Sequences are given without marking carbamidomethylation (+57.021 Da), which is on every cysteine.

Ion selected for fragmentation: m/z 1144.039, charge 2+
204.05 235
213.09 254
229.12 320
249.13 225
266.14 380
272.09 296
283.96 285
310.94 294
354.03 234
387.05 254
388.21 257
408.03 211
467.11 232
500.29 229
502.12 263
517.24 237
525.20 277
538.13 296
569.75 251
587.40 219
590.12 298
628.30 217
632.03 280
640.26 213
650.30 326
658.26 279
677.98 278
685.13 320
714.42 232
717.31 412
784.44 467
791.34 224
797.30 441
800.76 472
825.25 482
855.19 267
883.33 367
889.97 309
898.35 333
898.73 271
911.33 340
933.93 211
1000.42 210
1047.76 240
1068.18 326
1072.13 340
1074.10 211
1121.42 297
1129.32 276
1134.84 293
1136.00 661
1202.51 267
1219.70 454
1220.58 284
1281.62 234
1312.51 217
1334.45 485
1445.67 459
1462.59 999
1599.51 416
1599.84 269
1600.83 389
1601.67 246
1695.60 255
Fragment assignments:
204.05: a3
388.21: y3
517.24: y4
717.31: y6
791.34: y13-H2O 2+
800.76: y13 2+
825.25: b9
1068.18: b11
1072.13: y9
1134.84: precursor-H2O 2+
1202.51: y10-NH3
1219.70: y10
1220.58: y10 M+1
1334.45: y11
1462.59: y12
1599.51: y13
Peptide matches:
* SSGGGENVHQDFQNLLSEVNR [good, 90%]
Molecular formula: C94H147N31O36
Share of listed intensity explained: 31%
Bonds covered: 8 of 20
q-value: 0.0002
Observed mass: 2286.063 Da

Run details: The protease used was trypsin. Ion dissociation was performed by HCD. Fragment m/z values are accurate only to about 0.5.